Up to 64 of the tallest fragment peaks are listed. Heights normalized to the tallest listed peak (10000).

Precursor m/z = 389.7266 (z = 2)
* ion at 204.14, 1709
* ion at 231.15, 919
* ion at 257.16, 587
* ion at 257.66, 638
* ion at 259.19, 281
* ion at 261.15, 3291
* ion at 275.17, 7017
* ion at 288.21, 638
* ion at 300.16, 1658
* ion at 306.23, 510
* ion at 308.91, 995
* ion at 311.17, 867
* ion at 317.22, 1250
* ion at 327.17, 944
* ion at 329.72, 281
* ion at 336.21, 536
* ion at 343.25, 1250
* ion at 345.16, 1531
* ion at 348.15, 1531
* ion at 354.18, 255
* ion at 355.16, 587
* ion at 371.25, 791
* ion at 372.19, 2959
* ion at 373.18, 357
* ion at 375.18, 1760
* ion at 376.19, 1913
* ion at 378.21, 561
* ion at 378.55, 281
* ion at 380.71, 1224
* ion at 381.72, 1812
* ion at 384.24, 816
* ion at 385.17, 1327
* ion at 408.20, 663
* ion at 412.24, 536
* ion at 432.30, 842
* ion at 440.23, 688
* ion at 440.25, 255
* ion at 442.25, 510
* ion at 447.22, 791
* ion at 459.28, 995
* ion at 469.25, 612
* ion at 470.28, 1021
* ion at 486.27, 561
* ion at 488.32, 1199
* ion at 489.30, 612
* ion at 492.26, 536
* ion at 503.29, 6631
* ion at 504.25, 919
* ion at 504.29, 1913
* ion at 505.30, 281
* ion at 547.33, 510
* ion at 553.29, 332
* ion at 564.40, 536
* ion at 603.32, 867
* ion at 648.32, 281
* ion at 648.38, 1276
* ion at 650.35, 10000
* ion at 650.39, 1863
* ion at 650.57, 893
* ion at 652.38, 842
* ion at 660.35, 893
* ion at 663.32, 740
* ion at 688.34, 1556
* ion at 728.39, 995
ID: KFLDAGK
Match probability: 70%
Measured neutral mass: 777.439 Da
What each peak is: {"204.14": "y2", "275.17": "y3", "503.29": "y5", "650.35": "y6", "504.29": "b4", "257.16": "y3-H2O", "372.19": "y4-H2O", "373.18": "y4-NH3", "371.25": "b3-H2O", "486.27": "b4-H2O", "300.16": "int LDA", "376.19": "int FLD"}

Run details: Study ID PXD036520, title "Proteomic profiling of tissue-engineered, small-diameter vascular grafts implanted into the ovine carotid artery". Material from Ovis aries was analysed. The protease used was trypsin. These spectra were measured on timsTOF Pro.